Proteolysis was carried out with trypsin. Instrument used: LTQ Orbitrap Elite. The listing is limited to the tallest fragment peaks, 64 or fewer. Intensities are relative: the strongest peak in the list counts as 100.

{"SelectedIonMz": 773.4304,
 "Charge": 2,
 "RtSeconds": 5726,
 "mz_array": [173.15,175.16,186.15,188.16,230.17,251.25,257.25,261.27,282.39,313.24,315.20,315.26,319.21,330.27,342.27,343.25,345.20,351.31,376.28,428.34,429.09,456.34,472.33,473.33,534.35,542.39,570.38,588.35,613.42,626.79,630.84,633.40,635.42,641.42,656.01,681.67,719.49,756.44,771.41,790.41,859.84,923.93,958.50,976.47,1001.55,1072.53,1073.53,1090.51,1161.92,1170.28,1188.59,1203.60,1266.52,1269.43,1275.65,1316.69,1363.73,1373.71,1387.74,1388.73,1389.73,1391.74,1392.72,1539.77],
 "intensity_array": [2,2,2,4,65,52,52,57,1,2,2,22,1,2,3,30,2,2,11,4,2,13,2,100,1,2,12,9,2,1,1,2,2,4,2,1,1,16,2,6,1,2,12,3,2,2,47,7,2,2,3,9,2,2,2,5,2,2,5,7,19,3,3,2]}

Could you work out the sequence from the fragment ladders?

The precursor sits at m/z 773.4304 with charge 2+, so the neutral mass is 1544.846 Da.

From a start of water plus a proton (19.018), the y ions read from the C-terminal end:
y1 376.28: +357.26 = K(+229.16)
y2 473.33: +97.05 = P
y3 588.35: +115.02 = D
y5 790.41: +202.06 = tentatively A + M, or D + S, order unknown
y ion 976.47: +186.06 = tentatively W, or A + D, or E + G, order unknown
y ion 1090.51: +114.04 = N
y ion 1203.60: +113.09 = L/I
Remaining mass between the last y ion and MH+: 342.25 = L/I with the terminal +229.16

b series | from N-terminus | start H+ (1.007):
b1 343.25: +342.24 = L/I with the terminal +229.16
b2 456.34: +113.09 = L/I
b3 570.38: +114.04 = N
b4 641.42: +71.04 = A
b5 756.44: +115.02 = D
b7 958.50: +202.06 = tentatively A + M, or D + S, order unknown
b8 1073.53: +115.03 = D
Beyond the last b ion, up to the whole peptide (MH+, less water): 454.31 = tentatively K(+229.16) + P, order unknown

Combined: (+229.16)-LLNAD[202.06 Da]DPK(+229.16). These steps give only the mass of each gap. L is written for L/I.

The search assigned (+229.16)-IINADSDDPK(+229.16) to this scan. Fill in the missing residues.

Gap 202.06 -> SD (202.059)
The whole peptide comes to 1544.845 Da, against 1544.846 measured.

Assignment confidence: very high, 99%
Ion assignments: 376.28: y1; 473.33: y2; 588.35: y3; 790.41: y5; 976.47: y7; 1090.51: y8; 1203.60: y9; 343.25: b1; 456.34: b2; 570.38: b3; 641.42: b4; 756.44: b5; 958.50: b7; 1073.53: b8; 315.26: a1; 428.34: a2; 542.39: a3; 613.42: a4; 230.17: cleaved tag